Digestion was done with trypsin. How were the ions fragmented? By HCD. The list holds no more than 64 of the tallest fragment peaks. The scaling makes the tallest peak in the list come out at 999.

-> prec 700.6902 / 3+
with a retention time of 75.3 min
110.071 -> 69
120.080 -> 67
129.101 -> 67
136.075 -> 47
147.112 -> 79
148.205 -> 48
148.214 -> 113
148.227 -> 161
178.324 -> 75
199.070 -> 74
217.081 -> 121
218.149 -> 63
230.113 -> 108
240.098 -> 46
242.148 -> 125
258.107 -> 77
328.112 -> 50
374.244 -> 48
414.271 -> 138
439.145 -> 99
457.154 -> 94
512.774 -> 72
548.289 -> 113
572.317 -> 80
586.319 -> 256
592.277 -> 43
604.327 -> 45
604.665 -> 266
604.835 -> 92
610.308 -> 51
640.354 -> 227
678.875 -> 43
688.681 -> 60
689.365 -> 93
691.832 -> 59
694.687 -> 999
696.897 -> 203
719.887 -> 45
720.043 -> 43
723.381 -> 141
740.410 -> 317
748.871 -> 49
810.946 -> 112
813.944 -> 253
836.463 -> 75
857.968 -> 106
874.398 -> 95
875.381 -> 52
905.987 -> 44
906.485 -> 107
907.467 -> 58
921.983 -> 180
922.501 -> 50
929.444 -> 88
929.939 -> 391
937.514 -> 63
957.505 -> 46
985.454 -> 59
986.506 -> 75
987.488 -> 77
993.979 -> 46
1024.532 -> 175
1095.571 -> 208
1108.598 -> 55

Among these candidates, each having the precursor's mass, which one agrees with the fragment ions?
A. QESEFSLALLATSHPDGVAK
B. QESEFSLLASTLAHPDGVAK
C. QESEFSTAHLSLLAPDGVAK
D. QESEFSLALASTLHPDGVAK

Option D, QESEFSLALASTLHPDGVAK. b and y ions with a match: 15 for A, 14 for B, 10 for C and 19 for D.

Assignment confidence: confident, 99%
Annotated peaks: 110.071 immonium H, 120.080 immonium F, 129.101 y1-H2O, 147.112 y1, 199.070 ES-H2O internal, 217.081 ES internal, 218.149 y2, 230.113 a2, 240.098 b2-H2O, 258.107 b2, 328.112 b3-NH3, 374.244 y4, 457.154 b4-NH3, 512.774 y10 2+, 548.289 y11 2+, 586.319 y6, 604.835 y12 2+, 640.354 y13 2+, 694.687 p-H2O 3+, 696.897 y14 2+, 723.381 y7, 740.410 y15 2+, 748.871 b14-H2O 2+, 813.944 y16 2+, 836.463 y8, 874.398 b8-H2O, 875.381 b8-NH3, 921.983 y18 2+, 937.514 y9, 986.506 y19 2+, 987.488 b9-H2O, 1024.532 y10, 1095.571 y11